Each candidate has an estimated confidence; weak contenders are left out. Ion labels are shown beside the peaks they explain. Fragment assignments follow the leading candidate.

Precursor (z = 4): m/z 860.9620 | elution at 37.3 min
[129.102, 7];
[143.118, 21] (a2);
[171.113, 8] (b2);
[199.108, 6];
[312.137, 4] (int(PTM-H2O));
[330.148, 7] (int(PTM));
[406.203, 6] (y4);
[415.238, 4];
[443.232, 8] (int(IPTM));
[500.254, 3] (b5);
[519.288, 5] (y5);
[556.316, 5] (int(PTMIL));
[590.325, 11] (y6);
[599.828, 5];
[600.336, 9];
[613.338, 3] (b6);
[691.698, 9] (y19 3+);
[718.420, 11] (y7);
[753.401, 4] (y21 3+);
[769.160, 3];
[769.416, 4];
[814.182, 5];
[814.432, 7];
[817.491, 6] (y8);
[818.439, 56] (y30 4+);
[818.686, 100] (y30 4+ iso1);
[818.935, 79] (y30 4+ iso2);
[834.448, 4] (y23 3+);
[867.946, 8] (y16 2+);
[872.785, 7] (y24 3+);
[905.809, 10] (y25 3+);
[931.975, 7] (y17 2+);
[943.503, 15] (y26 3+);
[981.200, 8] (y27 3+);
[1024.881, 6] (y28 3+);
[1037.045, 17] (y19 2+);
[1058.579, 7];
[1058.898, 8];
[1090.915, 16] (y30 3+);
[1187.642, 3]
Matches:
1) GIPTMILVDKDGKPIQSSQNMEQLVKAIGSSR	0.99
Theoretical neutral mass: 3439.8167 Da
Share of listed intensity explained: 87%
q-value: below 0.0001
From protein: Redoxin domain protein (Amuc_0378, B2UNA5)
Species: Akkermansia muciniphila
Order taken from the database: G1-I2, P3-T4, K10-D11, G12-K13, P14-I15, S17-L24, G29-R32

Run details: Taxonomy: Akkermansia muciniphila ATCC BAA-835. Cell pellets lysed by sonication in Tris buffer, proteins reduced, alkylated and trypsin digested; peptides analysed by nanoLC-MS/MS on an nLC1000 with an Orbitrap Exploris 480. Recorded for this sample: strain: MucT (ATCC BAA-835); material: cells; medium: basal medium; treatment: vehicle control; time: 21 h. Proteins were subjected to digestion with trypsin. Precursors were fragmented using HCD; instrument: Orbitrap Exploris 480.